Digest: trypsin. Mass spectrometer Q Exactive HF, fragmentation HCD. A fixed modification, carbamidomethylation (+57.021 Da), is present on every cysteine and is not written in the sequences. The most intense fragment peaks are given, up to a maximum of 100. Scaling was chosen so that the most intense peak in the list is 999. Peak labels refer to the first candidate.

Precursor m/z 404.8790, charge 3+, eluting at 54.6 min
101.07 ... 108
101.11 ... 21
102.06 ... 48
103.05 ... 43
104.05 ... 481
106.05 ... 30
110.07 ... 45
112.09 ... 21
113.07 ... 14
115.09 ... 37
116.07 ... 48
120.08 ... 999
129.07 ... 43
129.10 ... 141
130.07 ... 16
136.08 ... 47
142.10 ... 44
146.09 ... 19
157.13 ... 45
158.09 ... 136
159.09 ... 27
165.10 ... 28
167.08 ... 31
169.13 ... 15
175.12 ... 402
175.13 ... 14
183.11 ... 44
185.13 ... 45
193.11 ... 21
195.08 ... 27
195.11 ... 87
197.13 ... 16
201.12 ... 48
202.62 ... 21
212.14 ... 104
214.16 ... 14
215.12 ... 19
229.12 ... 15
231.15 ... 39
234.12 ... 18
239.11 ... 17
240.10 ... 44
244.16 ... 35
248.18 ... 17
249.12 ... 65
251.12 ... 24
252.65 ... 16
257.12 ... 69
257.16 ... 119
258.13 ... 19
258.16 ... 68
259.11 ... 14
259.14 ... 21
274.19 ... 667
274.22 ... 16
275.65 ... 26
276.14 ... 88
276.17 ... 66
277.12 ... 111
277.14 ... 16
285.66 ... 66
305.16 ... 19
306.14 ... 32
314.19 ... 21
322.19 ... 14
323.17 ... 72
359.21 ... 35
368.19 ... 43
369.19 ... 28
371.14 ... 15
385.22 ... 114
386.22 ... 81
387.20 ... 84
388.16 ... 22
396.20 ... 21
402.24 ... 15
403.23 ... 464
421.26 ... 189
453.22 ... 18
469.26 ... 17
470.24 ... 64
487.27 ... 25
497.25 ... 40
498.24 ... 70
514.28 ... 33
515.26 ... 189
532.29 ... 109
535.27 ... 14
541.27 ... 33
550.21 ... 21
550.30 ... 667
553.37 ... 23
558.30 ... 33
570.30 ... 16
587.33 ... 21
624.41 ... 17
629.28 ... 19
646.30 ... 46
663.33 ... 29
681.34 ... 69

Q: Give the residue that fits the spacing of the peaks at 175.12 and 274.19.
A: The spacing comes out at 99.07. That corresponds to valine (V), residue mass 99.07.

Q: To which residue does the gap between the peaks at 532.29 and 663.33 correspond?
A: The difference is 131.04, which corresponds to methionine (M), residue mass 131.04.

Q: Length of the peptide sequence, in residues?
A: It contains 9 residues.

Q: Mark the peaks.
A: 101.07 = Imm-Q, 101.11 = a1, 102.06 = Imm-E, 104.05 = Imm-M, 112.09 = Imm-R-NH3, 120.08 = Imm-F, 158.09 = y1-NH3, 175.12 = y1, 193.11 = y3-H2O++, 201.12 = int EV-CO, 202.62 = b3++, 229.12 = int EV, 248.18 = a2, 249.12 = int FE-CO, 257.12 = int QQ, 257.16 = y2-NH3, 258.13 = b4-NH3++, 258.16 = b2-H2O, 259.11 = int FE-H2O, 259.14 = b2-NH3, 274.19 = y2, 275.65 = y4++, 276.14 = int FQ, 276.17 = b2, 277.12 = int FE, 385.22 = y3-H2O, 386.22 = b3-H2O, 387.20 = b3-NH3, 388.16 = int QQM, 396.20 = y6-H2O++, 403.23 = y3, 514.28 = b4-H2O, 515.26 = b4-NH3, 532.29 = b4, 550.30 = y4, 646.30 = b5-NH3, 663.33 = b5, 681.34 = y5

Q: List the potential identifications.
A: KFQQMFEVR (prob. 0.99)

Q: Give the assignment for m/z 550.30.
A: The ion observed at m/z 550.30 is y4. It represents the last 4 residues (FEVR), charge 1+.

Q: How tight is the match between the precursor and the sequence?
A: Calculated m/z: 404.8780; error: +2.5 ppm.

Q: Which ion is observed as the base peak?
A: m/z 120.08: Imm-F, the immonium ion of phenylalanine.